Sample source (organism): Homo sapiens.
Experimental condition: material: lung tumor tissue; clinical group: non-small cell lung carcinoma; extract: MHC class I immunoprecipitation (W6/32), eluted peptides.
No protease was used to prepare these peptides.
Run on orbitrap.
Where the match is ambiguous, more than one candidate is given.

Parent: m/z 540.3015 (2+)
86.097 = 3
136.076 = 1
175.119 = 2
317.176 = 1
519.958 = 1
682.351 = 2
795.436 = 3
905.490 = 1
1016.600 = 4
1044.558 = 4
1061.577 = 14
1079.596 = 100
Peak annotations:
86.097: immonium L/I
175.119: y1
682.351: y6
795.436: y7
905.490: b8
1079.596: precursor
Possible peptides:
1. QRLSFSVSR [strong, 90%]
Monoisotopic mass: 1078.5883 Da; Matched intensity: 80%; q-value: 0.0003; Source protein: Large ribosomal subunit protein mL43 (MRPL43, Q8N983); Position in protein: 27-35; Species: Homo sapiens; Neutral mass: 1078.588 Da; Order not shown by the fragments: Q1-R2, S4-S8